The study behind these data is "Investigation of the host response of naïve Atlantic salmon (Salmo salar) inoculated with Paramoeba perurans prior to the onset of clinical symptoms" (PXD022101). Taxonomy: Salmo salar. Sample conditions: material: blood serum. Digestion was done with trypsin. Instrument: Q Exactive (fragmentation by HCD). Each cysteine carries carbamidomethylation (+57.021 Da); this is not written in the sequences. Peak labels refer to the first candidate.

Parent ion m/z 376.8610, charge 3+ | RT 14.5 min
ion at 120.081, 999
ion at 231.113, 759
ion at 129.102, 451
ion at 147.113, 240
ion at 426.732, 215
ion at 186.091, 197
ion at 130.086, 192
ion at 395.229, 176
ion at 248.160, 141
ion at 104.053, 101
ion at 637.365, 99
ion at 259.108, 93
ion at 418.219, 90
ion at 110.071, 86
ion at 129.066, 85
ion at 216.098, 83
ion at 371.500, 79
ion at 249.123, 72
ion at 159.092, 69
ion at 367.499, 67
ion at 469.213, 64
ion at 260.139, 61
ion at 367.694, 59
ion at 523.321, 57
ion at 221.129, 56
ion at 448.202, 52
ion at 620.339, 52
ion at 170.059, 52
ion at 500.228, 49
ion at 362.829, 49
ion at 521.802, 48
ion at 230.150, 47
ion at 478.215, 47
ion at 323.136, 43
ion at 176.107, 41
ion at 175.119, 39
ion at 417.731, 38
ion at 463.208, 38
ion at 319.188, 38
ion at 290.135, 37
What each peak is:
ion	m/z
y1	147.113
y2	248.160
y3	395.229
y4	523.321
y5	637.365
y5++	319.188
y7++	426.732
y1-H2O	129.102
y1-NH3	130.086
y2-H2O	230.150
y5-NH3	620.339
y6-NH3++	367.694
y7-H2O++	417.731
y7-NH3++	418.219
b2-H2O	259.108
a2	249.123
int(TN)	216.098
F immonium	120.081
ID: EFTNNKFTK, probability 99%
PTMs: none
Elemental formula: C51H77N13O16
Monoisotopic mass: 1127.5611 Da
Mass error: +0.0 ppm
Cleavages seen: 6 of 8
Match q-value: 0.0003
From protein: ferroxidase (cp, A0A1S3KL83)
Organism: Salmo salar
Measured neutral mass: 1127.561 Da